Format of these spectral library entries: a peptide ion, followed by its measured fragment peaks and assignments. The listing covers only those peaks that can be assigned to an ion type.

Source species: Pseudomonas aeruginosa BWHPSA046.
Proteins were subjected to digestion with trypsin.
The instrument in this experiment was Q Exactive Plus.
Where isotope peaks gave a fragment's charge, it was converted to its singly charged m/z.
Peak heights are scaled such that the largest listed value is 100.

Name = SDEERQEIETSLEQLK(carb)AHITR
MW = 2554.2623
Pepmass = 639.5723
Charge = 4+
|m/z|RA|label|
|-----|-----|-----|
|874.355|100|b_7|
|597.348|60|y_5|
|987.438|47|b_8|
|1116.488|35|b_9|
|1338.750|30|y_11|
|1138.632|27|y_9|
|526.313|26|y_4|
|437.680|25|b_7++|
|768.453|22|y_6|
|1120.621|22|y_9-H2O|
|215.139|21|IT internal|
|203.066|21|b_2|
|881.529|19|y_7|
|187.145|16|IT-CO internal|
|784.925|13|y_13++|
|1551.813|13|y_13-NH3|
|496.788|12|y_8-NH3++|
|389.252|12|y_3|
|1009.599|12|y_8|
|1422.782|11|y_12-NH3|
|720.406|11|y_12++|
Conf.: 90%